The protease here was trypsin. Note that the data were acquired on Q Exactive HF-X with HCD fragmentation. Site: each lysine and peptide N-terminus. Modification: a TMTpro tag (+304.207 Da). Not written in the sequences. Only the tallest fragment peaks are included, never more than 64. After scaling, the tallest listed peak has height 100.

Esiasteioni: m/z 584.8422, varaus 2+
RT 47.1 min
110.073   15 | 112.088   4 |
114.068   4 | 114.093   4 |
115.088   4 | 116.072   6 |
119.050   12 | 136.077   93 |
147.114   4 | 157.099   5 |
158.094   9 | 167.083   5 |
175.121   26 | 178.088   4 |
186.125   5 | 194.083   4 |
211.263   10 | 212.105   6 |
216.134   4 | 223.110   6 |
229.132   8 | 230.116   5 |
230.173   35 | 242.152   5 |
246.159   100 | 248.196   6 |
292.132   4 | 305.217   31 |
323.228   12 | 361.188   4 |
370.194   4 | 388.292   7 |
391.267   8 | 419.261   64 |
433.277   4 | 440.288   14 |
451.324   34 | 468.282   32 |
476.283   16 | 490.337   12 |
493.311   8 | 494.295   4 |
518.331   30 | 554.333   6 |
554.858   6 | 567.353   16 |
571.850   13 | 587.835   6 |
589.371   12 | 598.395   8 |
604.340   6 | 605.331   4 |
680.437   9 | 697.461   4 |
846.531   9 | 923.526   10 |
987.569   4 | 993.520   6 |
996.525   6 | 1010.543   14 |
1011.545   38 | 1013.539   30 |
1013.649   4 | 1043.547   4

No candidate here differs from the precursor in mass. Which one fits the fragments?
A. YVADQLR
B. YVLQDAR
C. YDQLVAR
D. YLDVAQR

B fits best. For the b and y ions, the match counts are 3 for A, 7 for B, 4 for C and 2 for D.

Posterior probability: 0.98
Labelled peaks: 112.088 -> immonium R-NH3, 136.077 -> immonium Y, 158.094 -> y(1)-NH3, 175.121 -> y(1), 229.132 -> y(2)-NH3, 246.159 -> y(2), 305.217 -> intact tag, 361.188 -> y(3), 440.288 -> a(1), 468.282 -> b(1), 567.353 -> b(2), 680.437 -> b(3), 923.526 -> b(5)